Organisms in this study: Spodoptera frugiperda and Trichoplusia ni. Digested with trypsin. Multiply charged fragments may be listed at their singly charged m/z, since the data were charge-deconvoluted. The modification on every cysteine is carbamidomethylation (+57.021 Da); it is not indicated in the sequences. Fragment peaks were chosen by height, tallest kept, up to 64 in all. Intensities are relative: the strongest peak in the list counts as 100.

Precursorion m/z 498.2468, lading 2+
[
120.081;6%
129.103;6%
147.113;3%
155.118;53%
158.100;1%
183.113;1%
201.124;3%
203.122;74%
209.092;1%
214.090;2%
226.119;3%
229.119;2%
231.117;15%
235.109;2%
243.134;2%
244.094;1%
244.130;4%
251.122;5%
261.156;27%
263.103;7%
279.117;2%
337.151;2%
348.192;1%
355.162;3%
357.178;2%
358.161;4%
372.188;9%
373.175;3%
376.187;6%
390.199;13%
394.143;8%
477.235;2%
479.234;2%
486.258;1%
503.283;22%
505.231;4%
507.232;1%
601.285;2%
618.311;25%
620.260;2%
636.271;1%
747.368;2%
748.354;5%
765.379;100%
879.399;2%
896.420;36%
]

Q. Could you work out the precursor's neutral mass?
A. Multiplying (m/z − 1.00728) by 2 gives a neutral mass of 994.479 Da.

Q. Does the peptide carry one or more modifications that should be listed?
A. No modification to report.

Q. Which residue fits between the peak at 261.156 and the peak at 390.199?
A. The gap comes to 129.043. The residue that fits is glutamate (E), residue mass 129.043.

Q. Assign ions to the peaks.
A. immonium F (120.08), y1-H2O (129.10), y1 (147.11), internal-DI-CO (201.12), a2 (203.12), internal-DI (229.12), b2 (231.12), internal-FD-CO (235.11), internal-IE (243.13), internal-EN (244.09), y2-NH3 (244.13), internal-MF-CO (251.12), y2 (261.16), internal-FD (263.10), internal-MF (279.12), internal-IEN (357.18), internal-DIE (358.16), y3-H2O (372.19), y3-NH3 (373.18), internal-FDI (376.19), y3 (390.20), internal-MFD (394.14), y4-NH3 (486.26), y4 (503.28), internal-FDIE (505.23), internal-MFDI (507.23), y5-NH3 (601.29), y5 (618.31), y6-H2O (747.37), y6-NH3 (748.35), y6 (765.38), y7-NH3 (879.40), y7 (896.42)

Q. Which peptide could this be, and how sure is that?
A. VMFDIENK - 0.99

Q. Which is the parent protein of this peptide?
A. Serine hydroxymethyltransferase (LOC113491873, A0A7E5V9B9, Trichoplusia ni), residues 318 to 325.

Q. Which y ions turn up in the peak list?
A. y1, y2, y3, y4, y5, y6 and y7.